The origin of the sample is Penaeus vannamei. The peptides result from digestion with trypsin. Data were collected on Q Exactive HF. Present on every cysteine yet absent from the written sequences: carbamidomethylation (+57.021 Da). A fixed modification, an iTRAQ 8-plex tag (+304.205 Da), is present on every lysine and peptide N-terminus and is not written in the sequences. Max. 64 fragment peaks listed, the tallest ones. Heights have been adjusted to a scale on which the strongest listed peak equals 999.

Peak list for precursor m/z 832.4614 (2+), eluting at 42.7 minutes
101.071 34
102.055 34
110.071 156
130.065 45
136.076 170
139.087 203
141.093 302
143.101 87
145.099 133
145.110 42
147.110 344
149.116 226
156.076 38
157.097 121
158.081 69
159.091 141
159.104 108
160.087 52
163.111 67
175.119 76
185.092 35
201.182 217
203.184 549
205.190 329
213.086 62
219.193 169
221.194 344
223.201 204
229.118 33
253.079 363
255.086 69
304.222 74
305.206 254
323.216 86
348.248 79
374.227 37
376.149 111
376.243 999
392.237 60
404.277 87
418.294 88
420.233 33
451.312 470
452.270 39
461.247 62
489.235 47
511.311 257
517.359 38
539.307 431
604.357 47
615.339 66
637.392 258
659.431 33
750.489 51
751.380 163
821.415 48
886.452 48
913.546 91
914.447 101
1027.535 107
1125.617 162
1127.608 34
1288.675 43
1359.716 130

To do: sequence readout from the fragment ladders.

Precursor m/z 832.4614, charge 2+, neutral mass 1662.908 Da.

Reading the y ions from the C-terminus, with water plus a proton (19.018) as the start:
y1 451.312: +432.294 = K(+304.21)
y2 637.392: +186.080 = W
y4 913.546: +276.154 = a gap consistent with L/I + Y
y6 1125.617: +212.071 = a gap consistent with D + P
y7 1288.675: +163.058 = Y
Delta (MH+ - last y): 375.24 = A with the terminal +304.21

With a proton (1.007) as the starting point, the b ladder from the N-terminus reads:
b1 376.243: +375.236 = A with the terminal +304.21
b2 539.307: +163.064 = Y
b4 751.380: +212.073 = a gap consistent with D + P
b5 914.447: +163.067 = Y
b6 1027.535: +113.088 = L/I
End of the b ladder to MH+ - H2O: 618.37 = a gap consistent with K(+304.21) + W

Combined: AY{212.073}YLWK. These steps give only the mass of each gap. Leu and Ile weigh the same, so both are written L.

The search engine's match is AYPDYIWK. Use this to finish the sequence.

PD accounts for the 212.073 gap (calc. 212.080).
Calculated mass 1662.923 Da; observed 1662.908 Da.

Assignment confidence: very strong
Matched peaks: 136.076 = imm(Y), 159.091 = imm(W), 348.248 = a(1), 376.149 = internal-YPD, 376.243 = b(1), 451.312 = y(1), 511.311 = a(2), 539.307 = b(2), 637.392 = y(2), 751.380 = b(4), 886.452 = a(5), 913.546 = y(4), 914.447 = b(5), 1027.535 = b(6), 1125.617 = y(6), 1288.675 = y(7)